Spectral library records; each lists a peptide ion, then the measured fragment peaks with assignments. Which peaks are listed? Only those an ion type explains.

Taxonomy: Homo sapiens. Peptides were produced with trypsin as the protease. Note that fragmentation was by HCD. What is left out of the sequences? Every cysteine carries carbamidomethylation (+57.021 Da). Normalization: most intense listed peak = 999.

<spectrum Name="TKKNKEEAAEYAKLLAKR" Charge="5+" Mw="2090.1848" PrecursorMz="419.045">
<mz>102.06 136.08 175.12 200.14 230.15 303.21 321.54 364.76 374.25 400.28 415.44 415.64 415.84 416.04 465.26 481.81 487.34 500.78 537.33 546.33 565.30 581.85 600.42</mz>
<h>587 999 454 192 167 181 397 371 437 743 259 431 427 225 373 859 466 488 301 339 335 171 525</h>
<label>"Imm-E" "Imm-Y" "y1" "AK internal" "b2" "y2" "y8+++" "y6++" "y3" "y7++" "p-H2O^5" "p-NH3^5" "p-NH3^5 M+1" "p-NH3^5 M+2" "b8++" "y8++" "y4" "b9++" "y9-H2O++" "y9++" "b10++" "y10++" "y5"</label>
</spectrum>
Estimated confidence: 99%

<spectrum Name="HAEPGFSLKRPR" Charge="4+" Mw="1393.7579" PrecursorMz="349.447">
<mz>110.07 112.09 120.08 175.12 181.11 209.10 252.83 272.17 278.69 301.86 320.14 335.23 338.15 353.21 369.74 370.23 378.75 443.27 443.77 452.28 471.79 474.21 480.79 492.22 529.32 539.34</mz>
<h>275 47 936 160 37 337 51 83 70 45 422 159 534 52 40 76 999 52 54 539 51 102 491 210 45 60</h>
<label>"Imm-H" "Imm-R-NH3" "Imm-F" "y1" "a2" "b2" "y6+++" "y2" "y4++" "y7+++" "b3-H2O" "y5++" "b3" "y9+++" "y6-H2O++" "y6-NH3++" "y6++" "y7-H2O++" "y7-NH3++" "y7++" "y8-H2O++" "b5-H2O" "y8++" "b5" "y9++" "y4-NH3"</label>
</spectrum>
Estimated confidence: 99%

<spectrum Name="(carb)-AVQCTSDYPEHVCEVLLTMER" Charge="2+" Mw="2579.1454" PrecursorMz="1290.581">
<mz>101.07 110.07 175.12 214.12 228.13 262.09 289.10 304.16 342.18 364.16 388.17 435.20 463.23 464.14 502.21 536.25 649.33 762.42 861.49 990.53 1150.56 1249.63 1386.68 1612.78</mz>
<h>253 252 492 355 283 197 189 102 349 198 116 174 133 308 145 500 248 412 303 154 999 506 210 445</h>
<label>"Imm-Q" "Imm-H" "y1" "b2" "VQ internal" "CT internal" "QC internal" "y2" "b3" "PEH internal" "VQC internal" "y3" "PEHV internal" "CTSD internal" "b4" "y4" "y5" "y6" "y7" "y8" "y9" "y10" "y11" "y13"</label>
</spectrum>
Estimated confidence: 99%